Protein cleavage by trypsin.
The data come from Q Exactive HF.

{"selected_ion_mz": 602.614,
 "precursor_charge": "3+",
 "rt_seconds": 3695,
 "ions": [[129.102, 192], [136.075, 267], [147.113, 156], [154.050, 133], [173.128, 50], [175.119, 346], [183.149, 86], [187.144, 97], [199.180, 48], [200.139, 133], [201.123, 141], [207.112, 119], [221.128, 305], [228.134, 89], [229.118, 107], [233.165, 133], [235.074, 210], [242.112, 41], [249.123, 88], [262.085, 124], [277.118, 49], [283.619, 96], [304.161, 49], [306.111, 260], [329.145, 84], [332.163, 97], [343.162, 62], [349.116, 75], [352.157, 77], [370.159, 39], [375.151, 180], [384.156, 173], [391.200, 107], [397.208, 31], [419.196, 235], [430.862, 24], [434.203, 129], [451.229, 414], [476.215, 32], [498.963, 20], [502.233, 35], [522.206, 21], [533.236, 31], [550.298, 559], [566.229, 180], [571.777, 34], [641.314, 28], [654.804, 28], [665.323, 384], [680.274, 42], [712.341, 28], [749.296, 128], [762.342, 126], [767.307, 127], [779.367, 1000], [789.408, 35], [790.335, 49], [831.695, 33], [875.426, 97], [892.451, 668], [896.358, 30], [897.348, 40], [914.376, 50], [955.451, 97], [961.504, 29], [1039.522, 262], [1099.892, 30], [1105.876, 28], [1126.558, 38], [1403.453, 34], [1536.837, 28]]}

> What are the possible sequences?
AM(ox)SIM(ox)NSFVNDLFER
ID confidence: 99%

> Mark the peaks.
y1 +R: 175.119
y2 +E: 304.161
y3 +F: 451.229
y7: 892.451
y8 +F: 1039.522
y9 +S: 1126.558
b3 +AM(ox)S: 306.111
b4 +I: 419.196
b5 +M(ox): 566.229
b6 +N: 680.274
b7 +S: 767.307
b8 +F: 914.376
y3-NH3: 434.203
y7-NH3: 875.426
b3-CH4SO: 242.112
b5-CH4SO: 502.233
b7-H2O: 749.296
b8-H2O: 896.358
b8-NH3: 897.348
a4: 391.200
int(VND): 329.145
int(NDL): 343.162
int(M(ox)NS): 349.116
int(FVND): 476.215

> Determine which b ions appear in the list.
b3, b4, b5, b6, b7 and b8.

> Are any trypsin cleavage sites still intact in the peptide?
None present.